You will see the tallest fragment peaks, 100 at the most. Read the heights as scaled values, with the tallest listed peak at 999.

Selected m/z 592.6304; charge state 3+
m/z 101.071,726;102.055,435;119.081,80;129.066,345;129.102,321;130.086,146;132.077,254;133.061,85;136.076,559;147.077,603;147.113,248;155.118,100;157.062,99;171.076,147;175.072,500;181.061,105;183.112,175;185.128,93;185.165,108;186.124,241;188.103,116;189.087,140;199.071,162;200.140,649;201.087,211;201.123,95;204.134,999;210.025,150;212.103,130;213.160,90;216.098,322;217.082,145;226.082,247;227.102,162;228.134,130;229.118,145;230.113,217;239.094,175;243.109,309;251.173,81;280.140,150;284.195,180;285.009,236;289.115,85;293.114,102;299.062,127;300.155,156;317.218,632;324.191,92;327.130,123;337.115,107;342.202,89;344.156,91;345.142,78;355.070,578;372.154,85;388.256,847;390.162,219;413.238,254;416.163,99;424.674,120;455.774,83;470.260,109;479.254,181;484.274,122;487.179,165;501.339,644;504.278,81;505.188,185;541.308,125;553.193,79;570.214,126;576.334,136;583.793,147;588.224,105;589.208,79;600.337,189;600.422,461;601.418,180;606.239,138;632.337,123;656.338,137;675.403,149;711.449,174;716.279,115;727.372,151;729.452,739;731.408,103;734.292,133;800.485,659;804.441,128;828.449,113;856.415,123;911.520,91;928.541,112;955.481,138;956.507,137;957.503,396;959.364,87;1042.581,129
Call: SSNTDTQNQAEVIALGK, 99%
PTMs: none | Molecular formula: C72H122N22O30 | Calculated mass: 1774.8697 Da | Precursor mass error: -0.2 ppm | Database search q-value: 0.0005 | Residues the ladder does not order: E11-V12
Peak labels:
101.071: immonium Q
102.055: immonium E
129.102: y1-H2O
130.086: y1-NH3
147.077: a2
147.113: y1
157.062: b2-H2O
175.072: b2
186.124: y2-H2O
204.134: y2
251.173: y5^2
284.195: VIA internal
289.115: b3
300.155: AEV internal
317.218: y3
324.191: EVI-H2O internal
327.130: DTQ-H2O internal
342.202: EVI internal
344.156: TQN internal
345.142: DTQ internal
372.154: b4-H2O
388.256: y4
390.162: b4
413.238: AEVI internal
455.774: y9-H2O^2
487.179: b5-H2O
501.339: y5
505.188: b5
588.224: b6-H2O
589.208: b6-NH3
606.239: b6
711.449: y7-H2O
716.279: b7-H2O
729.452: y7
734.292: b7
800.485: y8
911.520: y9-NH3
928.541: y9
959.364: b9-NH3
1042.581: y10

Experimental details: Peptides were produced with trypsin as the protease. Instrument: Q Exactive HF (fragmentation by HCD).